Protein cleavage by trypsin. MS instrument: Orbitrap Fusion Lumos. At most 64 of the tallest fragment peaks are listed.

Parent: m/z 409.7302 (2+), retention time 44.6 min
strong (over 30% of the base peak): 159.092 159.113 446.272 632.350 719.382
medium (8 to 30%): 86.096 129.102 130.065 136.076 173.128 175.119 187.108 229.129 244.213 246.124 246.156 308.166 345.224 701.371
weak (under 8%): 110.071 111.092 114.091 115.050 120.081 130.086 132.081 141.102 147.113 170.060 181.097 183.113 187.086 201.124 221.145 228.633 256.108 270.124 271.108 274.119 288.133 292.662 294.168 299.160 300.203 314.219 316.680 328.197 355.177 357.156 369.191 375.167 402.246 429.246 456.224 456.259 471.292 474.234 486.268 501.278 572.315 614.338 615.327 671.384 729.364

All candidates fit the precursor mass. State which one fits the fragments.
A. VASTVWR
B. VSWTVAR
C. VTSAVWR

(B)
Series b and y, matched ions: 2 for A, 9 for B and 3 for C.

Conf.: high, 99%
Annotation:
159.09,Imm-W
159.11,a2
173.13,TV-CO internal
175.12,y1
183.11,TV-H2O internal
187.11,b2
201.12,TV internal
229.13,y2-NH3
246.12,SW-CO internal
246.16,y2
256.11,SW-H2O internal
270.12,WT-H2O internal
274.12,SW internal
288.13,WT internal
308.17,y5-NH3 2+
316.68,y5 2+
328.20,y3-NH3
345.22,y3
355.18,b3-H2O
357.16,SWT-H2O internal
375.17,SWT internal
429.25,y4-NH3
446.27,y4
456.22,b4-H2O
474.23,b4
614.34,y5-H2O
615.33,y5-NH3
632.35,y5
701.37,y6-H2O
719.38,y6